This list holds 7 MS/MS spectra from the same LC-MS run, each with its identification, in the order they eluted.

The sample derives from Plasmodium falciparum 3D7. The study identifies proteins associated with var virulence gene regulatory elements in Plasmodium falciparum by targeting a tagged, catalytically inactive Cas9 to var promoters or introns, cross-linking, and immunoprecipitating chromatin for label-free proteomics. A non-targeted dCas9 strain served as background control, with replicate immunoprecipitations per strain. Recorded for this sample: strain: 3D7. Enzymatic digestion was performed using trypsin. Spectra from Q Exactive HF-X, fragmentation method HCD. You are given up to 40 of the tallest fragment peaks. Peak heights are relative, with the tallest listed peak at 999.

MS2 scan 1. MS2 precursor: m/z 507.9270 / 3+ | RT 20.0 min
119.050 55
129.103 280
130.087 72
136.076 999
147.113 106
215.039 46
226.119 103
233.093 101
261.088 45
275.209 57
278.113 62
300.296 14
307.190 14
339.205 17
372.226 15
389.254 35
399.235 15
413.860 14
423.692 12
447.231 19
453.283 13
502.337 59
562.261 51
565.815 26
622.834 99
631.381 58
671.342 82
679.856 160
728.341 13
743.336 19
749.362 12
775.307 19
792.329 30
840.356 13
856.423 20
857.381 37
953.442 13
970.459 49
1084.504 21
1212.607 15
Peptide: YNNERDVELNKK 0.99
Peak annotations: 129.10 is y1-H2O | 130.09 is y1-NH3 | 136.08 is Imm-Y | 147.11 is y1 | 261.09 is b2-NH3 | 275.21 is y2 | 278.11 is b2 | 307.19 is y5-H2O++ | 372.23 is y3-NH3 | 389.25 is y3 | 502.34 is y4 | 565.82 is y9++ | 622.83 is y10++ | 631.38 is y5 | 671.34 is y11-NH3++ | 679.86 is y11++ | 775.31 is b6-NH3 | 792.33 is b6

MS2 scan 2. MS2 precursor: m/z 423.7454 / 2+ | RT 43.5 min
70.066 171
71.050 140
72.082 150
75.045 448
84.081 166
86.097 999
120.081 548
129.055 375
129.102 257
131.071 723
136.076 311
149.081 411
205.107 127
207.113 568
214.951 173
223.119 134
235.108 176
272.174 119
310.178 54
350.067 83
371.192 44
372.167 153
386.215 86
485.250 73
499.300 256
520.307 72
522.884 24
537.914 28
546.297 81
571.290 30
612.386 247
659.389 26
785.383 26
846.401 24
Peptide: SFIINPR 0.95
Peak annotations: 70.07 is Imm-P | 86.10 is Imm-L/I | 120.08 is Imm-F | 207.11 is a2 | 235.11 is b2 | 272.17 is y2 | 386.22 is y3 | 499.30 is y4 | 612.39 is y5

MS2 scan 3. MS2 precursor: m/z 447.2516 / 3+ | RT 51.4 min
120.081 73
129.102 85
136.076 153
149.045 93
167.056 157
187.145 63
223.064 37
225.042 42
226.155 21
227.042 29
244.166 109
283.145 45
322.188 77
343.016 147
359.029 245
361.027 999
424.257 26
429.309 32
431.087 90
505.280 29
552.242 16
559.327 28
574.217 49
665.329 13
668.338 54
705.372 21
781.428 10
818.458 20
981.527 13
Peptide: YKVPAIYFNPK 0.90
Peak annotations: 120.08 is Imm-F | 129.10 is y1-H2O | 136.08 is Imm-Y | 226.16 is y2-H2O | 244.17 is y2 | 505.28 is y4 | 559.33 is b5 | 668.34 is y5 | 781.43 is y6

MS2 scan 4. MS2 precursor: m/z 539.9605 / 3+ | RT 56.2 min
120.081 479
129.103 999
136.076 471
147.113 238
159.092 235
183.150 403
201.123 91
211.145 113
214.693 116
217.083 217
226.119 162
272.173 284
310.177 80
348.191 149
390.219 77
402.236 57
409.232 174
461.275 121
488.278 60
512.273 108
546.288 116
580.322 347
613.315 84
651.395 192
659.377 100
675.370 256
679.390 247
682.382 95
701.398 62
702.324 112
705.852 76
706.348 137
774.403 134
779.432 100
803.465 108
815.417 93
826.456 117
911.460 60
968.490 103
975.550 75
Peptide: TDEKDLLKDVLSNK 0.99
Peak annotations: 129.10 is y1-H2O | 147.11 is y1 | 217.08 is b2 | 348.19 is y3 | 402.24 is y7++ | 461.28 is y4 | 675.37 is y6 | 701.40 is y12++ | 803.47 is y7 | 815.42 is b7

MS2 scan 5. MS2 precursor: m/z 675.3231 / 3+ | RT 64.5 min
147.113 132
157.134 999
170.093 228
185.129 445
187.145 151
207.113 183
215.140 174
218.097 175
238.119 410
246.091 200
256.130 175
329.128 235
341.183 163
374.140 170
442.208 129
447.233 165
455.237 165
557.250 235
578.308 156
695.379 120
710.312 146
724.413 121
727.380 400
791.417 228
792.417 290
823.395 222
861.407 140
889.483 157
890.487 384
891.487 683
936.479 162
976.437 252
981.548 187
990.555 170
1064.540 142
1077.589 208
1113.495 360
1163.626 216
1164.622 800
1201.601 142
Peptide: FSEM[Oxidation]NVVHQILNYEER 0.90
Peak annotations: 207.11 is a2 | 710.31 is y5 | 823.40 is y6 | 936.48 is y7 | 1064.54 is y8 | 1201.60 is y9

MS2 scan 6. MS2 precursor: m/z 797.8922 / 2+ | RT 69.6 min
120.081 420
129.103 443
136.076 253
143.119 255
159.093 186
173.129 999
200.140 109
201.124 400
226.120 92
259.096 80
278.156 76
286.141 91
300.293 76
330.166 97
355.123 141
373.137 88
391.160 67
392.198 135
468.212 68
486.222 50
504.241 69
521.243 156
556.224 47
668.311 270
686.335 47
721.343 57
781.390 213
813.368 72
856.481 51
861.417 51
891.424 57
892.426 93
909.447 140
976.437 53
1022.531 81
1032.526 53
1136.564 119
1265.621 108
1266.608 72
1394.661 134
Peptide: TVEENLQLFENMK 0.99
Peak annotations: 120.08 is Imm-F | 129.10 is y1-H2O | 173.13 is a2 | 201.12 is b2 | 278.16 is y2 | 330.17 is b3 | 355.12 is int EEN-H2O | 373.14 is int EEN | 391.16 is int FEN | 392.20 is y3 | 486.22 is int EENL | 521.24 is y4 | 556.22 is b5-NH3 | 668.31 is y5 | 686.34 is b6 | 781.39 is y6 | 892.43 is y7-NH3 | 909.45 is y7 | 1022.53 is y8 | 1136.56 is y9 | 1265.62 is y10 | 1394.66 is y11

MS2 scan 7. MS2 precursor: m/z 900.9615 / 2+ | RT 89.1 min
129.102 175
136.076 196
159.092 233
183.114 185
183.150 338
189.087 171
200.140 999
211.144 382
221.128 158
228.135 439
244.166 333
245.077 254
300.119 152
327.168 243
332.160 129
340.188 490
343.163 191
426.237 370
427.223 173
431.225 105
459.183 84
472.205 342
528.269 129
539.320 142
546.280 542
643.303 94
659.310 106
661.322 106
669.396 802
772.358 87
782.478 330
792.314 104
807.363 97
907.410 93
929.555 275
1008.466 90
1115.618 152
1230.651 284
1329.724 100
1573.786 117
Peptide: NIDEVDWFLPTQVPK 0.99
Peak annotations: 129.10 is y1-H2O | 159.09 is Imm-W | 183.15 is int LP-CO | 200.14 is a2 | 211.14 is int LP | 228.14 is b2 | 244.17 is y2 | 245.08 is int DE | 327.17 is int PTQ | 343.16 is b3 | 426.24 is int PTQV | 472.21 is b4 | 669.40 is y6 | 782.48 is y7 | 929.56 is y8 | 1115.62 is y9 | 1230.65 is y10 | 1329.72 is y11 | 1573.79 is y13